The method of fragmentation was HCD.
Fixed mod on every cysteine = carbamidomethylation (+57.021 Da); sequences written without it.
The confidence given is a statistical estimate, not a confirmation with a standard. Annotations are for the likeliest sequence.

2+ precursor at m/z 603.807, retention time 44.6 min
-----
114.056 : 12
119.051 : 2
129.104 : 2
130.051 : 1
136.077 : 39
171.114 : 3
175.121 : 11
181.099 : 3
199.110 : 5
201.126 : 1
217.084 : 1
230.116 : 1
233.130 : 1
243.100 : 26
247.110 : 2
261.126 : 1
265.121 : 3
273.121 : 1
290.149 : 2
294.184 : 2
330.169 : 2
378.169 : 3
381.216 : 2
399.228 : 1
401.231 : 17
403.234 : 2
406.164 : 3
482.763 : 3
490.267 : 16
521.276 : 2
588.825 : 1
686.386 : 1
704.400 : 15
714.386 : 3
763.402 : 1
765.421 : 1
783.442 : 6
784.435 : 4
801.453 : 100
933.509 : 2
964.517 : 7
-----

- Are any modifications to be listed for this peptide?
  The answer is yes: acetylation on the N-terminus.

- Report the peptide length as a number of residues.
  10 residues long.

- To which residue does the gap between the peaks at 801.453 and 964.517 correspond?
  The spacing comes out at 163.064. That corresponds to tyrosine (Y), residue mass 163.063.

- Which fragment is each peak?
  114.056 [b1] | 136.077 [immonium Y] | 171.114 [internal-PT-CO] | 175.121 [y1] | 181.099 [internal-PT-H2O] | 199.110 [internal-PT] | 201.126 [internal-IS] | 233.130 [internal-YP-CO] | 243.100 [b2] | 261.126 [internal-YP] | 273.121 [y2-NH3] | 290.149 [y2] | 378.169 [a3] | 399.228 [internal-PTIS] | 401.231 [y7 2+] | 403.234 [y3] | 406.164 [b3] | 482.763 [y8 2+] | 490.267 [y4] | 686.386 [y6-H2O] | 704.400 [y6] | 783.442 [y7-H2O] | 784.435 [y7-NH3] | 801.453 [y7] | 964.517 [y8]

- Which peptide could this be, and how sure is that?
  [Acetyl]-AEYPTISIDR (0.99)

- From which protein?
  Protein artemis (DCLRE1C, Q96SD1), residues 9 to 18.

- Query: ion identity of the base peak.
  mz=801.453; ion=y7; description=the last 7 residues (PTISIDR), charge 1+